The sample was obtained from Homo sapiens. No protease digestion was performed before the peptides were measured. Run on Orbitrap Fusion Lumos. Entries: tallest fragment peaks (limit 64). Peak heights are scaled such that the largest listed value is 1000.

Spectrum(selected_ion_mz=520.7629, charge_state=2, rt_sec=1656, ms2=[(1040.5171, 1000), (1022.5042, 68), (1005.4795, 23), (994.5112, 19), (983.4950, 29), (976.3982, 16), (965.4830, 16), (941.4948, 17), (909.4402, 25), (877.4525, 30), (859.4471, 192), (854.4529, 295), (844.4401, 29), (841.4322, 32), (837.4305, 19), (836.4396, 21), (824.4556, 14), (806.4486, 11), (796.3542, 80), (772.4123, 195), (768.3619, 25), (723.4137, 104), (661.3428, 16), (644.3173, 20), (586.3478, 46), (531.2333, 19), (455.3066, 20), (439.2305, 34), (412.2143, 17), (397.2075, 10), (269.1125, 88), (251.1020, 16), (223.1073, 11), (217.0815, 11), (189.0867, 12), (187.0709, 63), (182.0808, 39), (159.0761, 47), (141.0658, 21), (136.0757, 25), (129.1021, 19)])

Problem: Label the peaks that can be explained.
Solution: 182.0808 = y1, 269.1125 = y2, 397.2075 = y3, 723.4137 = y6, 854.4529 = y7, 983.4950 = y8, 187.0709 = b2, 531.2333 = b5, 644.3173 = b6, 772.4123 = b7, 859.4471 = b8, 251.1020 = y2-H2O, 836.4396 = y7-H2O, 837.4305 = y7-NH3, 965.4830 = y8-H2O, 841.4322 = b8-H2O, 159.0761 = a2, 1040.5171 = precursor, 455.3066 = internal GRLK, 136.0757 = imm. Y

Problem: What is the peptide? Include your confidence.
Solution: GEMGRLKSY (0.99)

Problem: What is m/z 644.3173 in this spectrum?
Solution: For m/z 644.3173, the assignment is b6: the first 6 residues (GEMGRL), charge 1+.

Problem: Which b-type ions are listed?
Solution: b2, b5, b6, b7 and b8.

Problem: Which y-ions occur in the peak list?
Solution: y1, y2, y3, y6, y7 and y8.

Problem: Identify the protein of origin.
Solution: NADPH--cytochrome P450 reductase (POR, P16435), residues 261 to 269.